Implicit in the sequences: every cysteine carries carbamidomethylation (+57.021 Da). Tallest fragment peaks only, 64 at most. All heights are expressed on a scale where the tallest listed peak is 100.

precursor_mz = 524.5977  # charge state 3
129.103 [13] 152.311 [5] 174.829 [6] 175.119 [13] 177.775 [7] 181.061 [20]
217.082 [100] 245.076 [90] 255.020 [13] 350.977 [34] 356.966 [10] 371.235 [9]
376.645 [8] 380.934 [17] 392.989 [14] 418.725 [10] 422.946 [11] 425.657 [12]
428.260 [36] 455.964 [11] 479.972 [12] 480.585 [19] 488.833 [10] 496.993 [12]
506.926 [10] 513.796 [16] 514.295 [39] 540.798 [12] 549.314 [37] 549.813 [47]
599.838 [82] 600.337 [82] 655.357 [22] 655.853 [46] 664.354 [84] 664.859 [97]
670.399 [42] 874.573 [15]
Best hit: DEETANNKGGKGPVR
Estimated confidence: 0.99
Alternatives: none in contention
Modified residues: none; Elemental formula: C63H106N22O25; Monoisotopic mass: 1570.7699 Da; Mass error: +0.8 ppm; Matched intensity: 73%; Cleavages seen: 8 of 14; From protein: Tropomodulin-2 (TMOD2, Q9NZR1); Location: 150-164; Organism: Homo sapiens; Order not shown by the fragments: D1-E2, N6-K8, G9-K11, P13-V14
Fragment ions:
175.119,y1
217.082,a2
245.076,b2
371.235,y3
428.260,y4
513.796,y10^2+
540.798,y11-NH3^2+
549.314,y11^2+
549.813,y11^2+ isotope
599.838,y12^2+
600.337,y12^2+ isotope
655.357,y13-H2O^2+
655.853,y13-NH3^2+
664.354,y13^2+
664.859,y13^2+ isotope
670.399,y7

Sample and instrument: Species: Homo sapiens. Fragmentation technique: HCD.